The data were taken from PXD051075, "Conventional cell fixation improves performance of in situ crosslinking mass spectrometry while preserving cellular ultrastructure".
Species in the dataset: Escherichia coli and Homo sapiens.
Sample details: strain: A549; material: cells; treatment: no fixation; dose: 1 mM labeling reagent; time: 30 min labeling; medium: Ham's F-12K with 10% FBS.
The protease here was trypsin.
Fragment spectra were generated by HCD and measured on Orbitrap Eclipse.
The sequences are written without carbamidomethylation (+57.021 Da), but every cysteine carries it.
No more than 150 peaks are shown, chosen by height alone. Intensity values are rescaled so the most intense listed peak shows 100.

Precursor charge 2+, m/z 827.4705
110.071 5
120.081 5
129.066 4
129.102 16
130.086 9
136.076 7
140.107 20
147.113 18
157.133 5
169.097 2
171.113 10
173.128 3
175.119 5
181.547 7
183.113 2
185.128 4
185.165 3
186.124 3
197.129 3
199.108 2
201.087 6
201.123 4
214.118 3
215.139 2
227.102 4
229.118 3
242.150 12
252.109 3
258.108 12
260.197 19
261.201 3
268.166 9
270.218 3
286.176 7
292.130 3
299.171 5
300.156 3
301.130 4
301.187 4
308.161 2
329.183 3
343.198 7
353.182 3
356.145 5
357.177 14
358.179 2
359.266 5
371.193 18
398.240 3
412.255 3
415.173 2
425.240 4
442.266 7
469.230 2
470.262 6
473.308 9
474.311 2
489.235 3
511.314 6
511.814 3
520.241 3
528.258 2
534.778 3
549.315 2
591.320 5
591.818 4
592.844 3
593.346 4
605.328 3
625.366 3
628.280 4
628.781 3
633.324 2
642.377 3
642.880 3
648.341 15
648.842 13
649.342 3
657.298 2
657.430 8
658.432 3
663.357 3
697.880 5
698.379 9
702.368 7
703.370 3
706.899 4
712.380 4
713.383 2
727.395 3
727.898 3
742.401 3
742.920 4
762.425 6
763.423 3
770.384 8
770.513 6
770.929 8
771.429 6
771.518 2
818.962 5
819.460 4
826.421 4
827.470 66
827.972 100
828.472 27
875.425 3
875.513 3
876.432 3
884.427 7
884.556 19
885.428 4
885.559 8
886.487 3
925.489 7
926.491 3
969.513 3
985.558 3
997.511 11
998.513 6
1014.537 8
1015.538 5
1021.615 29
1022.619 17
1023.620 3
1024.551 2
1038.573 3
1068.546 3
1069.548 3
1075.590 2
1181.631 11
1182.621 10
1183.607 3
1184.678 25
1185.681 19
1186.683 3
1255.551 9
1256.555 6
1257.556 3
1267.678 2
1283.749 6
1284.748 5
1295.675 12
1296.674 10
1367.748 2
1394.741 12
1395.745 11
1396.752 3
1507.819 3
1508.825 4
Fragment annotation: p++ M+1 (827.972) | p++ (827.470) | y8 (1021.615) | p++ M+2 (828.472) | y9 (1184.678) | y7 (884.556) | y9 M+1 (1185.681) | y2 (260.197) | y1 (147.113) | b4 (371.193) | y8 M+1 (1022.619) | y1-H2O (129.102) | b11++ (648.341) | int GAEV (357.177) | b11++ M+1 (648.842) | b3 (242.150) | int GAE (258.108) | b12 (1394.741) | b11 (1295.675) | b12 M+1 (1395.745) | b9 (997.511) | b10 (1181.631) | b11 M+1 (1296.674) | b2 (171.113) | y1-NH3 (130.086) | y4 (473.308) | y11-NH3++ (698.379) | y5 (657.430) | y7 M+1 (885.559) | b7 (770.384) | y13++ (770.929) | b8 (884.427) | immonium Y (136.076) | a5 (442.266) | a4 (343.198) | y13++ M+1 (771.429) | y6 (770.513) | b5 (470.262) | int AE (201.087) | y10 (1283.749) | b9 M+1 (998.513) | y8++ (511.314) | immonium H (110.071) | b12++ (697.880) | y10 M+1 (1284.748) | int K[+56.0262]N (299.171) | y3 (359.266) | b10++ (591.320) | p-NH3++ (818.962) | p-NH3++ M+1 (819.460) | b8 M+1 (885.428) | y11++ (706.899) | y9++ M+1 (593.346) | b10++ M+1 (591.818) | int GA (129.066) | b13 M+1 (1508.825) | int YH (301.130) | int EV-CO (201.123) | y10++ (642.377) | y10++ M+1 (642.880) | int AEV (300.156) | int NLK[+56.0262] (412.255) | b4-H2O (353.182) | y9++ (592.844) | int NV-CO (186.124) | int NV (214.118) | int HN (252.109) | y5 M+1 (658.432) | int EV (229.118) | b13 (1507.819) | int K[+56.0262]NV (398.240) | y9 M+2 (1186.683) | b11++ M+2 (649.342) | y8 M+2 (1023.620) | y2 M+1 (261.201) | y8++ M+1 (511.814) | a6 (605.328) | b12 M+2 (1396.752) | a9 (969.513) | int HNLK[+56.0262] (549.315) | int YHNL (528.258) | y4 M+1 (474.311) | int GAEV M+1 (358.179) | int YHN (415.173) | b6 (633.324) | y6 M+1 (771.518) | a11 (1267.678)
Candidate peptides:
1. IGAEVYHNLK[+56.0262]NVIK, strong, 90%
PTMs: propionylation on K10; Precursor error: +0.9 ppm; Cleavages seen: 13 of 13; Protein: Alpha-enolase (ENO1, P06733); Organism: Homo sapiens; Order taken from the database: none